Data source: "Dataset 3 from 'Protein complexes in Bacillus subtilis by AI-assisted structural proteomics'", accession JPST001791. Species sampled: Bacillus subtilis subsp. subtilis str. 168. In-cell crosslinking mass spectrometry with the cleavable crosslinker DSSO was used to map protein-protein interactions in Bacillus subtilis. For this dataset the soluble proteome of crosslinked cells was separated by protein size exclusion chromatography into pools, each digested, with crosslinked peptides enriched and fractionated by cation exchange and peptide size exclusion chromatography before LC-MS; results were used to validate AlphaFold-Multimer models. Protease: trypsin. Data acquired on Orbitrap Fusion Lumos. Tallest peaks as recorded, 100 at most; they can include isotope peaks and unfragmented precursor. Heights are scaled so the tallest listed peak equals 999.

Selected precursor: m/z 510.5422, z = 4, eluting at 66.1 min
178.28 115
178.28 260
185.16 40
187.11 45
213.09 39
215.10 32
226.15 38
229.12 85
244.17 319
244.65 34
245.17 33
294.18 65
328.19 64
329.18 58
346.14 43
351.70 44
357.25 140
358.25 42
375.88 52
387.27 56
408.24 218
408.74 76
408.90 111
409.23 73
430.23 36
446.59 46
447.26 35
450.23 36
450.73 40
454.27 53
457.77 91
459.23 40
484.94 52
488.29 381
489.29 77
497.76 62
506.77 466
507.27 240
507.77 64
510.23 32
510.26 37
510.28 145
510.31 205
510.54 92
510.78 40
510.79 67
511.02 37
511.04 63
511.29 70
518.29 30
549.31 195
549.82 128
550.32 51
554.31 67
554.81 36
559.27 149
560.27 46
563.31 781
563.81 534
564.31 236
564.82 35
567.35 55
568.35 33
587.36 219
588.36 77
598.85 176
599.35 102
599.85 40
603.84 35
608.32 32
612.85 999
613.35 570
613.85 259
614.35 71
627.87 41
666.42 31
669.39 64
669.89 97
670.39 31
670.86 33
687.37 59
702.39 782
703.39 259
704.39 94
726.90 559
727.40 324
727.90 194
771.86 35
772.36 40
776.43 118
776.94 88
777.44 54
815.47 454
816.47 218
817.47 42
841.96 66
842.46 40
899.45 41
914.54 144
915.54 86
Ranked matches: {"KAETEKPDLIVLDVMLPK": "99%"}
Modifications: none
Formula: C92H159N21O28S
Calculated monoisotopic mass: 2038.1384 Da
Cleavages seen: 13 of 17
From protein: Alkaline phosphatase synthesis transcriptional regulatory protein PhoP (phoP, P13792)
Location: 41-58
Measured neutral mass: 2038.140 Da
Residues whose order the peaks leave open: K1-E3, P7-D8, P17-K18
Annotated peaks:
* 187.11 = int. DV-CO
* 213.09 = int. PD
* 215.10 = int. DV
* 226.15 = y2-H2O
* 229.12 = int. DL
* 244.17 = y2
* 244.65 = y4++
* 245.17 = y2 isotope
* 294.18 = y5++
* 328.19 = int. VLD
* 329.18 = b3
* 346.14 = int. DVM
* 351.70 = y6++
* 357.25 = y3
* 358.25 = y3 isotope
* 375.88 = b10+++
* 408.24 = y7++
* 408.74 = y7++ isotope
* 408.90 = b11+++
* 409.23 = b11+++ isotope
* 430.23 = b4
* 446.59 = b12+++
* 450.23 = b8++
* 450.73 = b8++ isotope
* 454.27 = int. KPDL
* 457.77 = y8++
* 459.23 = int. LDVM
* 484.94 = b13+++
* 488.29 = y4
* 489.29 = y4 isotope
* 497.76 = b9-H2O++
* 506.77 = b9++
* 507.27 = b9++ isotope
* 507.77 = b9++ 2nd isotope
* 510.54 = p++++
* 510.79 = p++++ isotope
* 511.04 = p++++ 2nd isotope
* 554.31 = b10-H2O++
* 554.81 = b10-H2O++ isotope
* 559.27 = b5
* 560.27 = b5 isotope
* 563.31 = b10++
* 563.81 = b10++ isotope
* 564.31 = b10++ 2nd isotope
* 564.82 = b10++ 3rd isotope
* 587.36 = y5
* 588.36 = y5 isotope
* 603.84 = b11-H2O++
* 612.85 = b11++
* 613.35 = b11++ isotope
* 613.85 = b11++ 2nd isotope
* 614.35 = b11++ 3rd isotope
* 669.39 = b12++
* 669.89 = b12++ isotope
* 670.39 = b12++ 2nd isotope
* 687.37 = b6
* 702.39 = y6
* 703.39 = y6 isotope
* 704.39 = y6 2nd isotope
* 726.90 = b13++
* 727.40 = b13++ isotope
* 727.90 = b13++ 2nd isotope
* 776.43 = b14++
* 776.94 = b14++ isotope
* 777.44 = b14++ 2nd isotope
* 815.47 = y7
* 816.47 = y7 isotope
* 817.47 = y7 2nd isotope
* 841.96 = b15++
* 842.46 = b15++ isotope
* 899.45 = b8
* 914.54 = y8
* 915.54 = y8 isotope